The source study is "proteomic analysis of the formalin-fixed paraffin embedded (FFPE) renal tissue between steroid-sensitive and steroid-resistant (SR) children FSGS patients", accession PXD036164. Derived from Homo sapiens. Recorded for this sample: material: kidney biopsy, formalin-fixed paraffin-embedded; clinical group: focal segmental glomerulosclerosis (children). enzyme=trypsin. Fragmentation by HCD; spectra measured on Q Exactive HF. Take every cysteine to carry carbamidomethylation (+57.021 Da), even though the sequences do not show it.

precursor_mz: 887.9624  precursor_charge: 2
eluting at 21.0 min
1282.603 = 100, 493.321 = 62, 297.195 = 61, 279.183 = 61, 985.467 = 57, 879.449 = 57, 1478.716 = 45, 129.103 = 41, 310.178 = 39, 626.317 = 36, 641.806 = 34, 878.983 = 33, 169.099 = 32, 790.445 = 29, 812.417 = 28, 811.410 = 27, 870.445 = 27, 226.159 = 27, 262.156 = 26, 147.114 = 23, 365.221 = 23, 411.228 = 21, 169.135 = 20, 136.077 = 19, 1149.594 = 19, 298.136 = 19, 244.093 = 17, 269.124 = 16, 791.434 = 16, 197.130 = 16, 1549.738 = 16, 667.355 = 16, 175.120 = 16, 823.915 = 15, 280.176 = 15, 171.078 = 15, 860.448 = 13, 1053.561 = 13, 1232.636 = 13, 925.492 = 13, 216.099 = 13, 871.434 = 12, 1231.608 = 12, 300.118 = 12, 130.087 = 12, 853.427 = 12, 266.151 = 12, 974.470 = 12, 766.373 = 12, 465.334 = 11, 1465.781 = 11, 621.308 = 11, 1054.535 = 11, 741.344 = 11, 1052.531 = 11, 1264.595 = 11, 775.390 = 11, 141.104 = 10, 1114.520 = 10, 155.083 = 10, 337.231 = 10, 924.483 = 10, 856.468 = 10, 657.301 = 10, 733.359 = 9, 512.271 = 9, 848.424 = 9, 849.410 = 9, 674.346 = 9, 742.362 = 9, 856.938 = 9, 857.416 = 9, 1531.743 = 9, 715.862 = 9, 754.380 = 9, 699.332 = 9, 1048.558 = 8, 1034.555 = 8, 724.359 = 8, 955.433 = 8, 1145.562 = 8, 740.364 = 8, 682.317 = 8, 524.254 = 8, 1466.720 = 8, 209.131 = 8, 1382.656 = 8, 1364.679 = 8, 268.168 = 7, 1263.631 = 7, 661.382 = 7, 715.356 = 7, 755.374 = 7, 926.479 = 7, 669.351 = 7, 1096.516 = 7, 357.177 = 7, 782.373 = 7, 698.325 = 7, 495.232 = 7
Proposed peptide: KPAPVPAEPFDNTTYK
Reliability: 99%
Elemental formula: C82H123N19O25; Error: +9.3 ppm; Bond coverage: 12 of 15; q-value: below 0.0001; Species: Homo sapiens; Neutral mass: 1773.910 Da; Order taken from the database: P4-V5, P6-A7, P9-F10
Interpreted peaks: 147.114 (y1), 310.178 (y2), 411.228 (y3), 512.271 (y4), 626.317 (y5), 741.344 (y6), 985.467 (y8), 1114.520 (y9), 1282.603 (y11), 641.806 (y11^2), 1478.716 (y13), 1549.738 (y14), 775.390 (y14^2), 823.915 (y15^2), 226.159 (b2), 297.195 (b3), 493.321 (b5), 790.445 (b8), 1034.555 (b10), 1149.594 (b11), 1263.631 (b12), 1364.679 (b13), 733.359 (b14^2), 129.103 (y1-H2O), 130.087 (y1-NH3), 1096.516 (y9-H2O), 1264.595 (y11-H2O), 682.317 (y12-H2O^2), 1531.743 (y14-H2O), 766.373 (y14-H2O^2), 209.131 (b2-NH3), 279.183 (b3-H2O), 724.359 (b14-H2O^2), 879.449 (prec-NH3^2), 141.104 (int PA-CO), 169.099 (int PA), 169.135 (int PV-CO), 197.130 (int PV), 216.099 (int NT), 266.151 (int PAP), 268.168 (int APV), 365.221 (int PAPV), 136.077 (Imm-Y)